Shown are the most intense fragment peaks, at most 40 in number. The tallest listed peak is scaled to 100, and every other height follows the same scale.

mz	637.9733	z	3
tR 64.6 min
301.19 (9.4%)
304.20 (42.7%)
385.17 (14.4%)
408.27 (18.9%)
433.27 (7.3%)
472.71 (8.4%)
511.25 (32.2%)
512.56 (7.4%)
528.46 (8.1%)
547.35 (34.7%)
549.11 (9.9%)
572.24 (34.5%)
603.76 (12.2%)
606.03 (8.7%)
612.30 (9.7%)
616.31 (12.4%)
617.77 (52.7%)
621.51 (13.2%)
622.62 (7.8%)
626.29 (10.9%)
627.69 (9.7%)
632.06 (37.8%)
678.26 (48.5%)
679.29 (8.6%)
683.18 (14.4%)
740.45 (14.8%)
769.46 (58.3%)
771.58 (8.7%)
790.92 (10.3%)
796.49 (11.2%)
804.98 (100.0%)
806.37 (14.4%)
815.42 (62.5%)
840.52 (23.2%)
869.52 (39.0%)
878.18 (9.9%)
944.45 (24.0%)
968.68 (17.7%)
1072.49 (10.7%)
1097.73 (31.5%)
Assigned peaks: {"y2 +ER": 304.20, "y3 +E": 433.27, "y4 +N": 547.35, "y5 +M": 678.26, "y6 +H": 815.42, "y6++": 408.27, "y7 +E": 944.45, "y7++": 472.71, "y8 +Q": 1072.49, "y9++ +A": 572.24, "y13++": 806.37, "b1 +[TMT6plex]-A": 301.19, "b3 +PI": 511.25, "b5 +EE": 769.46, "b6 +A": 840.52, "b7 +Q": 968.68, "b8 +E": 1097.73, "b9++ +H": 617.77, "b11++ +MN": 740.45, "b12++ +E": 804.98, "b13++ +E": 869.52, "p-H2O+++": 632.06, "y5 isotope": 679.29}
Call: [TMT6plex]-APIEEAQEHMNEER
Confidence in the match: near certain
Next best: none in contention
PTMs: a TMT 6/10/11-plex tag on the N-terminus
Elemental formula: C76[13C]4H127N22[15N]O29S
Theoretical neutral mass: 1910.8995 Da
Mass error: -0.8 ppm
Matched intensity: 80%
Cleavages seen: 11 of 13
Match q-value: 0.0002
Source protein: RING finger protein (PAPYR_6009, A0ABQ8UGF1)
Position in protein: 275-288
Protein's organism: Paratrimastix pyriformis
Residues the ladder does not order: P2-I3

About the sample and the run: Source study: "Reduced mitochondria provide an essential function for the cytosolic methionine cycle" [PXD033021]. The analysed material came from Paratrimastix pyriformis. Sample details: material: cells; tmt channels: differential centrifugation subcellular fractions (LOPIT). Proteolytic enzyme: trypsin. Instrument = Orbitrap Fusion; fragmentation = CID. Expect fragment mass errors of up to 0.5 m/z.